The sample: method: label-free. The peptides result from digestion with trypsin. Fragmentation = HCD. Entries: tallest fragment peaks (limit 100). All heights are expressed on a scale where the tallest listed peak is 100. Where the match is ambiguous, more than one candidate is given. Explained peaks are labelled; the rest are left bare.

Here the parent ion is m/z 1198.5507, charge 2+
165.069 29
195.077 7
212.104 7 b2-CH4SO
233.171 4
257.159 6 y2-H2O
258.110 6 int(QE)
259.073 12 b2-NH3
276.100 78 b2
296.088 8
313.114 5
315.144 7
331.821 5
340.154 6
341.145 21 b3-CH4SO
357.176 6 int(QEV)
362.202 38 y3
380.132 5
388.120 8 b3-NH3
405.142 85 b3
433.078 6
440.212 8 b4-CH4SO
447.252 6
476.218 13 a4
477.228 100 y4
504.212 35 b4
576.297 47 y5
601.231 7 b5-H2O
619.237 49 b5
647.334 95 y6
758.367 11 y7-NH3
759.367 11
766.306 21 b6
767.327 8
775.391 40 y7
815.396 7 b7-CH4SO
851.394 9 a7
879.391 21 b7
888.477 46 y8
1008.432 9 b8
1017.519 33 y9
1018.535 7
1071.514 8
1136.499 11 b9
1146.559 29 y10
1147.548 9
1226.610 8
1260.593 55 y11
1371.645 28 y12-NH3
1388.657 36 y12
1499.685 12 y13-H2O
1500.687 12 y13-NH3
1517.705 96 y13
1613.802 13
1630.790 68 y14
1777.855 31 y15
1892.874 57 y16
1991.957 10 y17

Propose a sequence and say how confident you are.
M[Oxidation]QEVDFLEQNEELQAVDSQK
Chance of being right: 0.99
Runners-up: nothing close

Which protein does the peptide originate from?
Zinc finger protein 644 (ZNF644, Q9H582), residues 320 to 339.

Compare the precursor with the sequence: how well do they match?
A theoretical m/z of 1198.5497 puts the error at +0.8 ppm.